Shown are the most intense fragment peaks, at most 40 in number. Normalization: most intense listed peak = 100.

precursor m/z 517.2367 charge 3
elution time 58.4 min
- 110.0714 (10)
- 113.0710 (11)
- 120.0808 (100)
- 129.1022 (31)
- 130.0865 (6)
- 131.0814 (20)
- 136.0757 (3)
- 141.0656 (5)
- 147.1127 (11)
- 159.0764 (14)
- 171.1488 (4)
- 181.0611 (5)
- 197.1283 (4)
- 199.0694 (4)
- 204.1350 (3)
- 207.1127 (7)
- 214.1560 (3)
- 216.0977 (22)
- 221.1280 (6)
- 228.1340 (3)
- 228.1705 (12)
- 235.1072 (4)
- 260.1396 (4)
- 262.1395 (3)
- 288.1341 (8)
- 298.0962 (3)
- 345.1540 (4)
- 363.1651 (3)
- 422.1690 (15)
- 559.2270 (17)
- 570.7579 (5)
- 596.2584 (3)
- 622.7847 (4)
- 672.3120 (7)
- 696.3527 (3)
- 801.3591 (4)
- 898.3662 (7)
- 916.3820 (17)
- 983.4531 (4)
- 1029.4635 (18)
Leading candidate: GTFSQLS[Formyl]ELHC[Carbamidomethyl]DK (prob. 0.90)
PTMs: formylation on S7 and carbamidomethylation on C11 | Elemental formula: C65H100N18O24S | Monoisotopic mass: 1548.6879 Da | Share of listed intensity explained: 83% | Backbone bonds with an ion: 10 of 12 | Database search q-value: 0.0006 | Protein match: Hemoglobin subunit delta (HBD, P02042) | Protein positions: 84-96 | Organism: Homo sapiens | Measured neutral mass: 1548.688 Da
Interpreted peaks:
- 110.0714 (10) = Imm-H
- 113.0710 (11) = unknown
- 120.0808 (100) = Imm-F
- 129.1022 (31) = y1-H2O
- 130.0865 (6) = y1-NH3
- 131.0814 (20) = a2
- 136.0757 (3) = unknown
- 141.0656 (5) = b2-H2O
- 147.1127 (11) = y1
- 159.0764 (14) = b2
- 171.1488 (4) = unknown
- 181.0611 (5) = unknown
- 197.1283 (4) = unknown
- 199.0694 (4) = unknown
- 204.1350 (3) = unknown
- 207.1127 (7) = int. FS-CO
- 214.1560 (3) = unknown
- 216.0977 (22) = int. SQ
- 221.1280 (6) = unknown
- 228.1340 (3) = unknown
- 228.1705 (12) = unknown
- 235.1072 (4) = int. FS
- 260.1396 (4) = unknown
- 262.1395 (3) = y2
- 288.1341 (8) = b3-H2O
- 298.0962 (3) = int. HC[Carbamidomethyl]
- 345.1540 (4) = int. FSQ-H2O
- 363.1651 (3) = int. FSQ
- 422.1690 (15) = y3
- 559.2270 (17) = y4
- 570.7579 (5) = y9-NH3²⁺
- 596.2584 (3) = unknown
- 622.7847 (4) = y10²⁺
- 672.3120 (7) = y5
- 696.3527 (3) = unknown
- 801.3591 (4) = y6
- 898.3662 (7) = y7-H2O
- 916.3820 (17) = y7
- 983.4531 (4) = unknown
- 1029.4635 (18) = y8

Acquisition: The material is from Homo sapiens. Conditions of this sample: material: wound fluid; clinical group: fingertip amputation wound; treatment: silicone finger cap. Proteolysis was carried out with trypsin. Acquisition instrument: Q Exactive HF.